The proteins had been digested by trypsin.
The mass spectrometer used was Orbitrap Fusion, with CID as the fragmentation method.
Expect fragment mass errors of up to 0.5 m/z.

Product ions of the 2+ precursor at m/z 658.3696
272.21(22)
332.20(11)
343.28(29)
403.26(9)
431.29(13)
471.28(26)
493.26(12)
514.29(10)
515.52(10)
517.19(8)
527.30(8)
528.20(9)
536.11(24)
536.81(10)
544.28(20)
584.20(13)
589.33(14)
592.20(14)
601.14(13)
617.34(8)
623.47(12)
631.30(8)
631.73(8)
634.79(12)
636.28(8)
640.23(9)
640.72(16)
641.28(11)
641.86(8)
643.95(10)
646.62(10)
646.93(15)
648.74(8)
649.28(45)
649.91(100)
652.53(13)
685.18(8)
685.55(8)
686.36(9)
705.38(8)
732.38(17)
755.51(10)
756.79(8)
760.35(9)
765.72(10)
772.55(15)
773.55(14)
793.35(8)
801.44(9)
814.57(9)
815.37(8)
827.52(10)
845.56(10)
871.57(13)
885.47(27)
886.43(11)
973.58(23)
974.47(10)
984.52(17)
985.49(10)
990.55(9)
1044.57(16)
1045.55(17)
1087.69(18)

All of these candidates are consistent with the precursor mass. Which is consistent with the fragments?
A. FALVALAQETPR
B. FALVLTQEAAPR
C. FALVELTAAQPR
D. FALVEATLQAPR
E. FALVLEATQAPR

Result: D, FALVEATLQAPR. Matching the b and y ions to the spectrum gives 9 for A, 12 for B, 10 for C, 16 for D and 13 for E.

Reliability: 0.99
What each peak is:
649.28  precursor-H2O++
343.28  y3 or y6++
885.47  y8
471.28  y4
973.58  b9
272.21  y2
984.52  y9
732.38  b7
1044.57  b10
431.29  b4
332.20  b3
886.43  y8 isotope
845.56  b8
985.49  y9 isotope
974.47  b9 isotope
827.52  b8-H2O
403.26  a4
631.30  b6
685.55  y6